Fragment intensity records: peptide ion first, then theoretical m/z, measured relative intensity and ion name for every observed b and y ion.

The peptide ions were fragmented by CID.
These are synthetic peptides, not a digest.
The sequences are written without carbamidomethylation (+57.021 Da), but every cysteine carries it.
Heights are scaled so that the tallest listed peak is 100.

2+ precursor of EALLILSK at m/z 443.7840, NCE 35
147.113 1 y1
201.087 2 b2
234.145 12 y2
314.171 1 b3
343.744 5 y6^2
347.229 100 y3
460.313 80 y4
573.397 12 y5
686.481 5 y6

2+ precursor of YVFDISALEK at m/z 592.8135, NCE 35
263.139 20 b2
276.155 1 y2
389.239 4 y3
410.207 3 b3
460.277 9 y4
461.748 5 y8^2
511.282 4 y9^2
525.234 15 b4
547.309 17 y5
638.318 5 b5
660.393 8 y6
725.350 6 b6
775.420 14 y7
796.388 3 b7
909.472 2 b8
922.488 100 y8
1021.556 1 y9
1038.514 3 b9

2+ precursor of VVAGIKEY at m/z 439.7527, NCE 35
182.081 4 y1
199.144 33 b2
270.181 6 b3
311.124 1 y2
327.203 2 b4
340.684 4 y6^2
390.219 3 y7^2
552.303 2 y4
568.382 2 b6
609.324 13 y5
680.361 100 y6
697.424 6 b7
779.430 2 y7

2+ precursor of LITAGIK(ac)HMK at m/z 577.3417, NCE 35
227.175 11 b2
278.153 6 y2
328.223 7 b3
378.215 5 y6^2
399.260 3 b4
413.734 7 y7^2
415.212 12 y3
438.769 2 b8^2
456.282 5 b5
464.258 100 y8^2
504.289 1 b9^2
520.800 13 y9^2
569.366 7 b6
585.318 14 y4
698.402 9 y5
739.471 3 b7
755.423 43 y6
826.460 23 y7
876.530 11 b8
927.508 75 y8
1007.571 9 b9

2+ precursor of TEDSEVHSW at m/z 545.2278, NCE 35
205.097 2 y1
231.098 33 b2
292.129 5 y2
346.124 10 b3
429.188 13 y3
430.183 3 y7^2
433.157 3 b4
443.183 2 b8^2
494.704 2 y8^2
528.257 15 y4
562.199 4 b5
657.299 7 y5
661.268 4 b6
744.331 18 y6
798.326 5 b7
859.358 100 y7
885.358 4 b8
988.401 2 y8

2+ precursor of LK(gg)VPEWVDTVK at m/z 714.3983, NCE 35
341.200 1 b5^2
347.229 2 y3
356.229 15 b2
438.727 2 y7^2
455.298 44 b3
462.256 3 y4
541.287 2 b8^2
561.324 2 y5
591.811 1 b9^2
657.856 7 y10^2
681.393 2 b5
747.404 4 y6
867.472 2 b6
876.446 2 y7
966.541 2 b7
973.499 100 y8
1072.567 47 y9
1081.568 2 b8
1281.684 2 b10

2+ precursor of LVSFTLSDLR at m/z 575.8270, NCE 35
213.160 17 b2
288.203 16 y2
300.192 4 b3
403.230 9 y3
447.260 3 b4
469.751 5 y8^2
490.262 23 y4
519.285 2 y9^2
548.308 7 b5
603.346 17 y5
661.392 9 b6
704.394 23 y6
748.424 3 b7
851.462 12 y7
863.451 10 b8
938.494 100 y8
976.535 2 b9
1037.563 1 y9

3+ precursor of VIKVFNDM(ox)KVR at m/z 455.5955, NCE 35
213.160 4 b2
274.187 3 y2
275.163 14 y4^2
332.676 2 y5^2
341.255 2 b3
389.697 2 y6^2
402.282 3 y3
408.734 3 b7^2
440.323 8 b4
463.232 5 y7^2
512.766 17 y8^2
546.299 2 b9^2
549.318 2 y4
576.813 100 y9^2
587.392 2 b5
595.834 2 b10^2
633.355 7 y10^2
816.461 4 b7

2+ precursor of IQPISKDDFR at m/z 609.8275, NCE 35
242.150 15 b2
322.187 63 y2
339.203 1 b3
437.214 3 y3
452.287 3 b4
489.256 100 y8^2
552.241 3 y4
553.285 4 y9^2
680.336 2 y5
767.368 9 y6
782.441 3 b7
880.452 2 y7
897.468 63 b8
977.505 86 y8
1044.536 1 b9

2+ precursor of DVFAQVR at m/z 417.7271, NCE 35
175.119 2 y1
215.103 35 b2
274.187 4 y2
310.679 16 y5^2
362.171 10 b3
402.246 7 y3
433.208 5 b4
473.283 20 y4
561.267 2 b5
620.352 100 y5
660.335 3 b6